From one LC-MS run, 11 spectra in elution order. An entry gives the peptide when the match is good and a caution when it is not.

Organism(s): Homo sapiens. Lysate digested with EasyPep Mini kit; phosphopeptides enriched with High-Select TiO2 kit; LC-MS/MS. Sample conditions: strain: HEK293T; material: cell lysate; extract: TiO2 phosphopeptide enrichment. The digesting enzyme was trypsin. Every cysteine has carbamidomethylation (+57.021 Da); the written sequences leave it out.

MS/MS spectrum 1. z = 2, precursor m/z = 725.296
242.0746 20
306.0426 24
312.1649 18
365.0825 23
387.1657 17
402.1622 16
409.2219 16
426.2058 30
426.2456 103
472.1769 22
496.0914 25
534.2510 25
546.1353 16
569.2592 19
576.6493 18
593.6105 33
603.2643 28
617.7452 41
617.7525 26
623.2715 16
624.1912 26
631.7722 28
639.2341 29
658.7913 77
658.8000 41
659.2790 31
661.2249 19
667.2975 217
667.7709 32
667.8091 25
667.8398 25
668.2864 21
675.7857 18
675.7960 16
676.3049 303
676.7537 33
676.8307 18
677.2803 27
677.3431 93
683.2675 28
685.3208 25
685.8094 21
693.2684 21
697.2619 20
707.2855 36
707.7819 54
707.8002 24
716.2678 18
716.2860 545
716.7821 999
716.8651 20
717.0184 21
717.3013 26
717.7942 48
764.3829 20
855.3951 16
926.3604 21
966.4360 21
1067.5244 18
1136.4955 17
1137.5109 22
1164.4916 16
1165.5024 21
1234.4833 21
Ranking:
1) QSS(ph)TDSSGGHPGPR - 0.85
2) QSST(ph)DSSGGHPGPR - 0.10
Theoretical neutral mass: 1448.5682 Da; Share of listed intensity explained: 62%; Cleavages seen: 7 of 13; Source protein: WW domain-containing transcription regulator protein 1 (WWTR1, Q9GZV5); Order not fixed by the main ion series: Q1-S2, G8-H10, P11-R14
Explained peaks (best match):
242.0746 20 none
306.0426 24 none
312.1649 18 y3-NH3
365.0825 23 b3-H2O
387.1657 17 none
402.1622 16 none
409.2219 16 y4-NH3
426.2058 30 y9^2
426.2456 103 y4
472.1769 22 none
496.0914 25 none
534.2510 25 y11^2
546.1353 16 none
569.2592 19 none
576.6493 18 none
593.6105 33 none
603.2643 28 none
617.7452 41 y12^2
617.7525 26 none
623.2715 16 none
624.1912 26 none
631.7722 28 none
639.2341 29 none
658.7913 77 none
658.8000 41 none
659.2790 31 none
661.2249 19 none
667.2975 217 none
667.7709 32 none
667.8091 25 none
667.8398 25 none
668.2864 21 none
675.7857 18 none
675.7960 16 none
676.3049 303 parent-H3PO4^2
676.7537 33 none
676.8307 18 none
677.2803 27 none
677.3431 93 y7
683.2675 28 none
685.3208 25 none
685.8094 21 none
693.2684 21 none
697.2619 20 none
707.2855 36 none
707.7819 54 none
707.8002 24 none
716.2678 18 none
716.2860 545 parent-H2O^2
716.7821 999 parent-NH3^2
716.8651 20 none
717.0184 21 none
717.3013 26 none
717.7942 48 none
764.3829 20 y8
855.3951 16 none
926.3604 21 b10-H3PO4
966.4360 21 y10
1067.5244 18 none
1136.4955 17 y12-H3PO4
1137.5109 22 none
1164.4916 16 none
1165.5024 21 none
1234.4833 21 y12

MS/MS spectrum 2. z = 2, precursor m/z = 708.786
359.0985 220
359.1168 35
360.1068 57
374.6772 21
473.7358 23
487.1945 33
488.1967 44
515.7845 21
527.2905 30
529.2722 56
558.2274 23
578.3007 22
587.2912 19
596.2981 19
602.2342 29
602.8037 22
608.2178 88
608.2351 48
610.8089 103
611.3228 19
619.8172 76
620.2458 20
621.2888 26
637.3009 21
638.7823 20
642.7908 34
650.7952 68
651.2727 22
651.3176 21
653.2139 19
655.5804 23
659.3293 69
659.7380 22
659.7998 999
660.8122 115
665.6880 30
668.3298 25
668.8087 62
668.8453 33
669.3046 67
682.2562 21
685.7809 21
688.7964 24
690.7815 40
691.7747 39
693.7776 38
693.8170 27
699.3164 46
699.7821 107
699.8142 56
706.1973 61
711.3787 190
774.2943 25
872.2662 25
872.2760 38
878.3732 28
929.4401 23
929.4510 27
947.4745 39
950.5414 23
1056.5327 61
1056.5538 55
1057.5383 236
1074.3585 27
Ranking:
1) S(ph)RSQS(ph)PSPSPAR - 0.60
2) SRS(ph)QS(ph)PSPSPAR - 0.30
Source protein: CLK4-associating serine/arginine rich protein (CLASRP, Q8N2M8)
Explained peaks (best match):
359.0985 220 none
359.1168 35 none
360.1068 57 none
374.6772 21 none
473.7358 23 none
487.1945 33 none
488.1967 44 none
515.7845 21 none
527.2905 30 y5
529.2722 56 none
558.2274 23 none
578.3007 22 none
587.2912 19 none
596.2981 19 none
602.2342 29 none
602.8037 22 none
608.2178 88 b5-H3PO4
608.2351 48 none
610.8089 103 none
611.3228 19 none
619.8172 76 none
620.2458 20 none
621.2888 26 none
637.3009 21 none
638.7823 20 none
642.7908 34 none
650.7952 68 none
651.2727 22 none
651.3176 21 none
653.2139 19 none
655.5804 23 none
659.3293 69 none
659.7380 22 none
659.7998 999 parent-H3PO4^2
660.8122 115 none
665.6880 30 none
668.3298 25 none
668.8087 62 none
668.8453 33 none
669.3046 67 none
682.2562 21 none
685.7809 21 none
688.7964 24 none
690.7815 40 none
691.7747 39 none
693.7776 38 none
693.8170 27 none
699.3164 46 none
699.7821 107 parent-H2O^2
699.8142 56 none
706.1973 61 b5
711.3787 190 y7
774.2943 25 none
872.2662 25 b7-H2O
872.2760 38 none
878.3732 28 y8
929.4401 23 none
929.4510 27 none
947.4745 39 none
950.5414 23 none
1056.5327 61 none
1056.5538 55 none
1057.5383 236 none
1074.3585 27 b9

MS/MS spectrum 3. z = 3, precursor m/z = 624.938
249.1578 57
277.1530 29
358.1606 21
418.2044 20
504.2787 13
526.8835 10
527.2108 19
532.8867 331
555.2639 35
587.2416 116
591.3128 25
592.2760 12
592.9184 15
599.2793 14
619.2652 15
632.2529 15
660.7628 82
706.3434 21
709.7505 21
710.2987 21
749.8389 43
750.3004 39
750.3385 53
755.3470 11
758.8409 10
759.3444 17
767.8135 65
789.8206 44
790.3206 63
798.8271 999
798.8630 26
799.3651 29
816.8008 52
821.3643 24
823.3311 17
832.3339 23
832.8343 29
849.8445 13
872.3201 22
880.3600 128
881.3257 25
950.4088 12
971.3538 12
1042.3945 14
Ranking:
1) IYPSREEY(ph)EAHQDR - 0.90
2) IYPS(ph)REEYEAHQDR - 0.05
Theoretical neutral mass: 1871.7840 Da; Share of listed intensity explained: 72%; Cleavages seen: 7 of 13; Source protein: E3 ubiquitin-protein ligase RING1 (RING1, Q06587); Order not fixed by the main ion series: S4-Y8, E9-A10, Q12-D13
Explained peaks (best match):
249.1578 57 a2
277.1530 29 b2
358.1606 21 none
418.2044 20 y3
504.2787 13 none
526.8835 10 none
527.2108 19 none
532.8867 331 y12^3
555.2639 35 y4
587.2416 116 y13^3
591.3128 25 none
592.2760 12 parent-H3PO4^3
592.9184 15 none
599.2793 14 int. PSREE
619.2652 15 parent-NH3^3
632.2529 15 none
660.7628 82 none
706.3434 21 none
709.7505 21 none
710.2987 21 none
749.8389 43 none
750.3004 39 y11^2
750.3385 53 none
755.3470 11 y6
758.8409 10 none
759.3444 17 none
767.8135 65 none
789.8206 44 y12-H2O^2
790.3206 63 y12-NH3^2
798.8271 999 y12^2
798.8630 26 none
799.3651 29 none
816.8008 52 none
821.3643 24 none
823.3311 17 none
832.3339 23 none
832.8343 29 none
849.8445 13 b13^2
872.3201 22 none
880.3600 128 y13^2
881.3257 25 none
950.4088 12 none
971.3538 12 none
1042.3945 14 none

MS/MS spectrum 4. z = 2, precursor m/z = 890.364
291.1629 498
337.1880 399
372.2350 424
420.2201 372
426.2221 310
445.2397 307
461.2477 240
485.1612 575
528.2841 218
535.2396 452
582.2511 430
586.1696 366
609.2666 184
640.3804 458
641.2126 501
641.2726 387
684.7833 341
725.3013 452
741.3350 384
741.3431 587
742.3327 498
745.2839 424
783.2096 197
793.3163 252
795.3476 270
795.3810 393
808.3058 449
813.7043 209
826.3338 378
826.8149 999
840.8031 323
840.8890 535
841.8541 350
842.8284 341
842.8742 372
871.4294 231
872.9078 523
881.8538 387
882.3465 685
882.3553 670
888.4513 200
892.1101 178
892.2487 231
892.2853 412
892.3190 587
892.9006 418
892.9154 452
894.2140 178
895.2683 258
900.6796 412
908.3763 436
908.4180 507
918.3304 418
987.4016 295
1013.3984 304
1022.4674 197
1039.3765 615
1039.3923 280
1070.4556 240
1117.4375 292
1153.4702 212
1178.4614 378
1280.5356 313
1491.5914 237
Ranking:
1) KGAY(ph)GALMDEEDEGSK - 0.90
Theoretical neutral mass: 1778.7070 Da; Share of listed intensity explained: 16%; Cleavages seen: 5 of 15; Order not fixed by the main ion series: K1-Y4, G5-L7, M8-D9, D12-E13, G14-K16
Explained peaks:
291.1629 498 none
337.1880 399 none
372.2350 424 none
420.2201 372 none
426.2221 310 none
445.2397 307 none
461.2477 240 none
485.1612 575 none
528.2841 218 none
535.2396 452 y5
582.2511 430 none
586.1696 366 none
609.2666 184 none
640.3804 458 none
641.2126 501 none
641.2726 387 none
684.7833 341 none
725.3013 452 none
741.3350 384 b7
741.3431 587 none
742.3327 498 none
745.2839 424 b13^2
783.2096 197 none
793.3163 252 y7
795.3476 270 none
795.3810 393 none
808.3058 449 b15-H2O^2
813.7043 209 none
826.3338 378 none
826.8149 999 none
840.8031 323 none
840.8890 535 none
841.8541 350 none
842.8284 341 none
842.8742 372 none
871.4294 231 none
872.9078 523 none
881.8538 387 parent-NH3^2
882.3465 685 none
882.3553 670 parent-NH3^2 isotope
888.4513 200 none
892.1101 178 none
892.2487 231 none
892.2853 412 none
892.3190 587 none
892.9006 418 none
892.9154 452 none
894.2140 178 none
895.2683 258 none
900.6796 412 none
908.3763 436 none
908.4180 507 none
918.3304 418 none
987.4016 295 b9
1013.3984 304 none
1022.4674 197 none
1039.3765 615 none
1039.3923 280 y9
1070.4556 240 none
1117.4375 292 none
1153.4702 212 none
1178.4614 378 none
1280.5356 313 y12
1491.5914 237 none

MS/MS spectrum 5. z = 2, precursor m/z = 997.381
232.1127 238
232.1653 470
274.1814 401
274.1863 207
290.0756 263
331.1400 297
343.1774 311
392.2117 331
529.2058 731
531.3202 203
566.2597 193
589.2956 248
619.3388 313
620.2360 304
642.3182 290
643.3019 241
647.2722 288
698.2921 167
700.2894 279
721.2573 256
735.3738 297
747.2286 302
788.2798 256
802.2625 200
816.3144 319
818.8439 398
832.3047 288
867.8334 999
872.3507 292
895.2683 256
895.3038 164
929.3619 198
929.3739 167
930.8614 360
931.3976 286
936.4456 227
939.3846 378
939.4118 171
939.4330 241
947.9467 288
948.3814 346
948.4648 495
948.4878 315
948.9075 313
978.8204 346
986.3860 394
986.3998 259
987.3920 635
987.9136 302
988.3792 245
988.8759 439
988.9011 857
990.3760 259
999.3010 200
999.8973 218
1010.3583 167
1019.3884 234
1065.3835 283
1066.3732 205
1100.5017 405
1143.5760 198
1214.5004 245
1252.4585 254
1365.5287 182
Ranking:
1) CVACECDLGGSSS(ph)GAEVR - 0.80
2) CVACECDLGGSS(ph)SGAEVR - 0.15
3) CVACECDLGGS(ph)SSGAEVR - 0.05
Source protein: LIM domain only protein 7 (LMO7, Q8WWI1)
Explained peaks (best match):
232.1127 238 a2
232.1653 470 none
274.1814 401 none
274.1863 207 y2
290.0756 263 none
331.1400 297 b3
343.1774 311 none
392.2117 331 none
529.2058 731 none
531.3202 203 none
566.2597 193 none
589.2956 248 none
619.3388 313 none
620.2360 304 none
642.3182 290 none
643.3019 241 none
647.2722 288 none
698.2921 167 y6
700.2894 279 none
721.2573 256 none
735.3738 297 none
747.2286 302 none
788.2798 256 none
802.2625 200 none
816.3144 319 none
818.8439 398 y16-H3PO4^2
832.3047 288 y15^2
867.8334 999 y16^2
872.3507 292 y8
895.2683 256 b7
895.3038 164 none
929.3619 198 none
929.3739 167 y9
930.8614 360 none
931.3976 286 none
936.4456 227 none
939.3846 378 none
939.4118 171 none
939.4330 241 none
947.9467 288 none
948.3814 346 parent-H3PO4^2
948.4648 495 none
948.4878 315 none
948.9075 313 none
978.8204 346 none
986.3860 394 none
986.3998 259 y10
987.3920 635 none
987.9136 302 none
988.3792 245 parent-H2O^2
988.8759 439 parent-NH3^2
988.9011 857 none
990.3760 259 none
999.3010 200 none
999.8973 218 none
1010.3583 167 none
1019.3884 234 none
1065.3835 283 b9
1066.3732 205 none
1100.5017 405 none
1143.5760 198 none
1214.5004 245 y12
1252.4585 254 none
1365.5287 182 none

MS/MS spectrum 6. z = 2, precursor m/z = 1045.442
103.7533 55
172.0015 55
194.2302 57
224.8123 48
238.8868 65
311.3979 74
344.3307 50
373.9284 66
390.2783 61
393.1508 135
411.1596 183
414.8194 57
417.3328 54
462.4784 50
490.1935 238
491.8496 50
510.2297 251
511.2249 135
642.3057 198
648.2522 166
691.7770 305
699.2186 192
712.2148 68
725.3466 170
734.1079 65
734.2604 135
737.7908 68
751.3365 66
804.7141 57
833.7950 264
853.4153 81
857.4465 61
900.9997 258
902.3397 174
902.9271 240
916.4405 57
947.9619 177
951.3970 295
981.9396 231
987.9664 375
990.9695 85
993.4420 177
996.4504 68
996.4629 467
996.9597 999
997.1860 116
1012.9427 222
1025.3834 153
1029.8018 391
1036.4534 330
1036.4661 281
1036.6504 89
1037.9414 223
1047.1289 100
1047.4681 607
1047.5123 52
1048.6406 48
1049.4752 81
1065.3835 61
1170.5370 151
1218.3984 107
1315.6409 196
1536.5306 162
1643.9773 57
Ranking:
1) STPSHGS(ph)VSSLNSTGSLS(ph)PK - 0.65
2) STPSHGSVS(ph)SLNSTGSLS(ph)PK - 0.10
Explained peaks (best match):
103.7533 55 none
172.0015 55 none
194.2302 57 none
224.8123 48 none
238.8868 65 none
311.3979 74 none
344.3307 50 none
373.9284 66 none
390.2783 61 none
393.1508 135 y3-H2O
411.1596 183 y3
414.8194 57 none
417.3328 54 none
462.4784 50 none
490.1935 238 none
491.8496 50 none
510.2297 251 b5
511.2249 135 none
642.3057 198 none
648.2522 166 none
691.7770 305 none
699.2186 192 none
712.2148 68 none
725.3466 170 none
734.1079 65 none
734.2604 135 b7
737.7908 68 none
751.3365 66 y7-H2O
804.7141 57 none
833.7950 264 none
853.4153 81 none
857.4465 61 none
900.9997 258 none
902.3397 174 b9-H2O
902.9271 240 none
916.4405 57 none
947.9619 177 none
951.3970 295 y18^2
981.9396 231 none
987.9664 375 none
990.9695 85 none
993.4420 177 none
996.4504 68 none
996.4629 467 parent-H3PO4^2
996.9597 999 parent-H3PO4^2 isotope
997.1860 116 none
1012.9427 222 none
1025.3834 153 none
1029.8018 391 none
1036.4534 330 parent-H2O^2
1036.4661 281 none
1036.6504 89 none
1037.9414 223 none
1047.1289 100 none
1047.4681 607 none
1047.5123 52 none
1048.6406 48 none
1049.4752 81 none
1065.3835 61 none
1170.5370 151 y11
1218.3984 107 none
1315.6409 196 none
1536.5306 162 none
1643.9773 57 none

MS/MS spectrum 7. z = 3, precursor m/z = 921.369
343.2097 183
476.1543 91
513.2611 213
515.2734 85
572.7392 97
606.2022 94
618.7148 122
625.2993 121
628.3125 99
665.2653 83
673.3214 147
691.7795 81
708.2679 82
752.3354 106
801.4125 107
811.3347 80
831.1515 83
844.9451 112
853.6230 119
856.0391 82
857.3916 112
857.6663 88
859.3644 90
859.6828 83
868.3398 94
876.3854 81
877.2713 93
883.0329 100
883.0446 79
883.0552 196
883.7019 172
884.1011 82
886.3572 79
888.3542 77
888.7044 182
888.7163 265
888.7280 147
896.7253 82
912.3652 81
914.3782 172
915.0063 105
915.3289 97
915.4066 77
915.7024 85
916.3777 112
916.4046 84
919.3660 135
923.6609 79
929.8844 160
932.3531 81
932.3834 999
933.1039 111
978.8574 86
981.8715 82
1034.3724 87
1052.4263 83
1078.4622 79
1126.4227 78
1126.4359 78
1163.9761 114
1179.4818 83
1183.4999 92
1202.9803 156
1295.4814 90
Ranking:
1) RQPMPS(ph)PSEGSLSS(ph)GGMDQGSDAPAR - 0.15
2) RQPMPS(ph)PSEGSLS(ph)SGGMDQGSDAPAR - 0.10
3) RQPMPSPSEGS(ph)LSS(ph)GGMDQGSDAPAR - 0.05
4) RQPMPSPS(ph)EGSLSS(ph)GGMDQGSDAPAR - 0.05
Explained peaks (best match):
343.2097 183 y3
476.1543 91 none
513.2611 213 b4
515.2734 85 none
572.7392 97 y12-NH3^2
606.2022 94 none
618.7148 122 none
625.2993 121 b12-H3PO4^2
628.3125 99 none
665.2653 83 none
673.3214 147 y7
691.7795 81 none
708.2679 82 y14^2
752.3354 106 none
801.4125 107 none
811.3347 80 none
831.1515 83 none
844.9451 112 none
853.6230 119 none
856.0391 82 none
857.3916 112 none
857.6663 88 none
859.3644 90 none
859.6828 83 none
868.3398 94 none
876.3854 81 none
877.2713 93 none
883.0329 100 none
883.0446 79 none
883.0552 196 none
883.7019 172 none
884.1011 82 none
886.3572 79 none
888.3542 77 none
888.7044 182 none
888.7163 265 parent-H3PO4^3
888.7280 147 none
896.7253 82 none
912.3652 81 none
914.3782 172 none
915.0063 105 none
915.3289 97 b17-NH3^2
915.4066 77 none
915.7024 85 parent-NH3^3
916.3777 112 none
916.4046 84 none
919.3660 135 none
923.6609 79 none
929.8844 160 none
932.3531 81 none
932.3834 999 b18-H3PO4^2
933.1039 111 none
978.8574 86 none
981.8715 82 none
1034.3724 87 none
1052.4263 83 none
1078.4622 79 none
1126.4227 78 none
1126.4359 78 none
1163.9761 114 none
1179.4818 83 none
1183.4999 92 none
1202.9803 156 none
1295.4814 90 none

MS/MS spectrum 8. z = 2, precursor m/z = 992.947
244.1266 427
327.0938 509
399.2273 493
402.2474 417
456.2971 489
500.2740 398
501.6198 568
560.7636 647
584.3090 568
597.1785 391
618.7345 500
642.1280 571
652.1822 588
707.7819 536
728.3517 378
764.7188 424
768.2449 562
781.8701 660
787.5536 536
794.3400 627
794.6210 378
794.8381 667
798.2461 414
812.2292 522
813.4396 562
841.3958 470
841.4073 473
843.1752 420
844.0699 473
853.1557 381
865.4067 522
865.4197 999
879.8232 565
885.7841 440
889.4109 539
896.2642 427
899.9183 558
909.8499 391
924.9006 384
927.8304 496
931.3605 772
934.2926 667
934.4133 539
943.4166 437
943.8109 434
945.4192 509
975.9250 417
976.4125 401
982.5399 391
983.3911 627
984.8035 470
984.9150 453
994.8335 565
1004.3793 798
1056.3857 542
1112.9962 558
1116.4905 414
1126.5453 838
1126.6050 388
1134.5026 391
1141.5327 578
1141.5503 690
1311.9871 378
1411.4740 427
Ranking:
1) GEVITTY(ph)CPANNEPIAR - 0.70
2) GEVIT(ph)TYCPANNEPIAR - 0.10
3) GEVITT(ph)YCPANNEPIAR - 0.10
Source protein: Alpha-aminoadipic semialdehyde dehydrogenase (ALDH7A1, P49419)
Explained peaks (best match):
244.1266 427 none
327.0938 509 none
399.2273 493 b4
402.2474 417 none
456.2971 489 y4
500.2740 398 b5
501.6198 568 none
560.7636 647 none
584.3090 568 none
597.1785 391 none
618.7345 500 none
642.1280 571 none
652.1822 588 none
707.7819 536 none
728.3517 378 none
764.7188 424 none
768.2449 562 none
781.8701 660 none
787.5536 536 none
794.3400 627 none
794.6210 378 none
794.8381 667 none
798.2461 414 none
812.2292 522 none
813.4396 562 none
841.3958 470 none
841.4073 473 none
843.1752 420 none
844.0699 473 none
853.1557 381 none
865.4067 522 none
865.4197 999 none
879.8232 565 none
885.7841 440 none
889.4109 539 none
896.2642 427 none
899.9183 558 y15^2
909.8499 391 none
924.9006 384 none
927.8304 496 none
931.3605 772 none
934.2926 667 none
934.4133 539 none
943.4166 437 none
943.8109 434 none
945.4192 509 none
975.9250 417 none
976.4125 401 none
982.5399 391 none
983.3911 627 none
984.8035 470 none
984.9150 453 none
994.8335 565 none
1004.3793 798 b8
1056.3857 542 none
1112.9962 558 none
1116.4905 414 none
1126.5453 838 none
1126.6050 388 none
1134.5026 391 none
1141.5327 578 none
1141.5503 690 y10
1311.9871 378 none
1411.4740 427 none

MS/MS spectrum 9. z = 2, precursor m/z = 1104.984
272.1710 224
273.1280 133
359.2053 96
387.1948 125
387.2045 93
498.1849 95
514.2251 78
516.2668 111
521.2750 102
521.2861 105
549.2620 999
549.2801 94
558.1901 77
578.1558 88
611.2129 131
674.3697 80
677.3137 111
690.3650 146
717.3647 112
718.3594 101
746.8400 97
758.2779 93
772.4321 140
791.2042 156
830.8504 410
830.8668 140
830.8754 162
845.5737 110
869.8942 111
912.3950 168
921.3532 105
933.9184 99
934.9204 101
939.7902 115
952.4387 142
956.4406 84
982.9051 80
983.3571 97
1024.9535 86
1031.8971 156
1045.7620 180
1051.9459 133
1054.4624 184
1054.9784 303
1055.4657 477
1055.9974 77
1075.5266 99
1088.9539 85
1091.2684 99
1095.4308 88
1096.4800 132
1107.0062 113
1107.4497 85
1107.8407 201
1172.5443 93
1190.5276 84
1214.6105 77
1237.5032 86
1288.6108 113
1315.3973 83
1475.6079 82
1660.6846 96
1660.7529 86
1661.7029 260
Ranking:
1) GSQLYPAQQTDVYY(ph)QDPR - 0.85
2) GSQLYPAQQTDVY(ph)YQDPR - 0.05
Theoretical neutral mass: 2207.9525 Da; Share of listed intensity explained: 32%; Cleavages seen: 7 of 17; Source protein: Roquin-1 (RC3H1, Q5TC82); Order not fixed by the main ion series: G1-L4, P6-A7, Q8-V12, Y14-Q15, P17-R18
Explained peaks (best match):
272.1710 224 y2
273.1280 133 none
359.2053 96 none
387.1948 125 y3
387.2045 93 none
498.1849 95 none
514.2251 78 none
516.2668 111 none
521.2750 102 none
521.2861 105 none
549.2620 999 b5
549.2801 94 none
558.1901 77 none
578.1558 88 none
611.2129 131 none
674.3697 80 none
677.3137 111 none
690.3650 146 none
717.3647 112 b7
718.3594 101 none
746.8400 97 none
758.2779 93 y5
772.4321 140 none
791.2042 156 none
830.8504 410 y13^2
830.8668 140 none
830.8754 162 none
845.5737 110 none
869.8942 111 none
912.3950 168 y14^2
921.3532 105 y6
933.9184 99 none
934.9204 101 none
939.7902 115 none
952.4387 142 none
956.4406 84 b9-NH3
982.9051 80 none
983.3571 97 none
1024.9535 86 none
1031.8971 156 none
1045.7620 180 none
1051.9459 133 none
1054.4624 184 none
1054.9784 303 none
1055.4657 477 none
1055.9974 77 parent-H3PO4^2
1075.5266 99 none
1088.9539 85 none
1091.2684 99 none
1095.4308 88 none
1096.4800 132 parent-NH3^2
1107.0062 113 none
1107.4497 85 none
1107.8407 201 none
1172.5443 93 b11-NH3
1190.5276 84 none
1214.6105 77 none
1237.5032 86 none
1288.6108 113 b12
1315.3973 83 none
1475.6079 82 y11-NH3
1660.6846 96 y13
1660.7529 86 none
1661.7029 260 none

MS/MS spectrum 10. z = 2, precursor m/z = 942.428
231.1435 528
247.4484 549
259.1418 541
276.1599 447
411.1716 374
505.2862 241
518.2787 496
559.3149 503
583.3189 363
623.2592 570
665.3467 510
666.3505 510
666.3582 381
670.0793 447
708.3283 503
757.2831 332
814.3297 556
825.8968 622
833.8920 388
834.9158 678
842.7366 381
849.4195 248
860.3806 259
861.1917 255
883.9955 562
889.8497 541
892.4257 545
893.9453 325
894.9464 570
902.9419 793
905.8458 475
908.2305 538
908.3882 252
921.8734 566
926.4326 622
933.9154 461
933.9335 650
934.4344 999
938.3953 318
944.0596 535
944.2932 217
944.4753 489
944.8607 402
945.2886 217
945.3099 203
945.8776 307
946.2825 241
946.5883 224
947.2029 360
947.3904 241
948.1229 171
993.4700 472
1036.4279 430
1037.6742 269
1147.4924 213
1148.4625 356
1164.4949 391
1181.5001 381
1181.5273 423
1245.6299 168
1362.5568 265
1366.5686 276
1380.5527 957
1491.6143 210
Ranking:
1) FKVESEQQY(ph)FEIEK - 0.99
Theoretical neutral mass: 1882.8390 Da; Share of listed intensity explained: 21%; Cleavages seen: 7 of 13; Source protein: Nucleoprotein TPR (TPR, P12270); Order not fixed by the main ion series: F1-E4, S5-E6, E11-I12, E13-K14
Explained peaks:
231.1435 528 none
247.4484 549 none
259.1418 541 b2-NH3
276.1599 447 y2
411.1716 374 none
505.2862 241 none
518.2787 496 y4
559.3149 503 none
583.3189 363 none
623.2592 570 none
665.3467 510 y5
666.3505 510 none
666.3582 381 none
670.0793 447 none
708.3283 503 none
757.2831 332 none
814.3297 556 none
825.8968 622 none
833.8920 388 none
834.9158 678 none
842.7366 381 none
849.4195 248 none
860.3806 259 b13-H2O^2
861.1917 255 none
883.9955 562 none
889.8497 541 none
892.4257 545 none
893.9453 325 none
894.9464 570 none
902.9419 793 none
905.8458 475 none
908.2305 538 none
908.3882 252 y6
921.8734 566 none
926.4326 622 none
933.9154 461 parent-NH3^2
933.9335 650 none
934.4344 999 none
938.3953 318 none
944.0596 535 none
944.2932 217 none
944.4753 489 none
944.8607 402 none
945.2886 217 none
945.3099 203 none
945.8776 307 none
946.2825 241 none
946.5883 224 none
947.2029 360 none
947.3904 241 none
948.1229 171 none
993.4700 472 none
1036.4279 430 y7
1037.6742 269 none
1147.4924 213 y8-NH3
1148.4625 356 none
1164.4949 391 y8
1181.5001 381 none
1181.5273 423 none
1245.6299 168 none
1362.5568 265 y10-H2O
1366.5686 276 b10
1380.5527 957 y10
1491.6143 210 y11-H2O

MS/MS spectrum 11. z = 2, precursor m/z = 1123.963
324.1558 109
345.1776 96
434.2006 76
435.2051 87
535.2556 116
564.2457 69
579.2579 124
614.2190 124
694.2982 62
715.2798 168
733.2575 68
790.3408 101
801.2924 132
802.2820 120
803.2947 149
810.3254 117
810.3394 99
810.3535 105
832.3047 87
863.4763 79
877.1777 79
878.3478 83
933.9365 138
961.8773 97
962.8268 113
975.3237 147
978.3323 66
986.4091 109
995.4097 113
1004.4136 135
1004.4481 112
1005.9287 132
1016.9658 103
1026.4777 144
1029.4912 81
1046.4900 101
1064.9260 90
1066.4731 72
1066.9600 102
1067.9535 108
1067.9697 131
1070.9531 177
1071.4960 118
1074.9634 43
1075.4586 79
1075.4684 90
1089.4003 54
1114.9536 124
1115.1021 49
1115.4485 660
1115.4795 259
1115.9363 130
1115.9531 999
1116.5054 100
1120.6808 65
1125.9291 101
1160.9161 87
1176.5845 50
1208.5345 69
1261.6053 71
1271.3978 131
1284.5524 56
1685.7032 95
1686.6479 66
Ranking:
1) QLHLEGAS(ph)LELS(ph)DDDTESK - 0.90
Theoretical neutral mass: 2245.9029 Da; Share of listed intensity explained: 32%; Cleavages seen: 4 of 18; Source protein: Myosin-10 (MYH10, P35580); Order not fixed by the main ion series: Q1-L9, L11-D13, D15-K19
Explained peaks:
324.1558 109 none
345.1776 96 y3-H2O
434.2006 76 none
435.2051 87 none
535.2556 116 none
564.2457 69 none
579.2579 124 y5
614.2190 124 none
694.2982 62 y6
715.2798 168 none
733.2575 68 none
790.3408 101 none
801.2924 132 none
802.2820 120 none
803.2947 149 none
810.3254 117 none
810.3394 99 none
810.3535 105 none
832.3047 87 none
863.4763 79 none
877.1777 79 none
878.3478 83 y8-H3PO4
933.9365 138 none
961.8773 97 none
962.8268 113 none
975.3237 147 none
978.3323 66 none
986.4091 109 none
995.4097 113 none
1004.4136 135 none
1004.4481 112 none
1005.9287 132 none
1016.9658 103 none
1026.4777 144 none
1029.4912 81 b9
1046.4900 101 none
1064.9260 90 none
1066.4731 72 none
1066.9600 102 none
1067.9535 108 none
1067.9697 131 none
1070.9531 177 none
1071.4960 118 none
1074.9634 43 parent-H3PO4^2
1075.4586 79 parent-H3PO4^2 isotope
1075.4684 90 parent-H3PO4^2 isotope
1089.4003 54 y9
1114.9536 124 parent-H2O^2
1115.1021 49 none
1115.4485 660 parent-NH3^2
1115.4795 259 none
1115.9363 130 none
1115.9531 999 parent-NH3^2 isotope
1116.5054 100 none
1120.6808 65 none
1125.9291 101 none
1160.9161 87 none
1176.5845 50 none
1208.5345 69 none
1261.6053 71 none
1271.3978 131 none
1284.5524 56 none
1685.7032 95 b15-H3PO4
1686.6479 66 none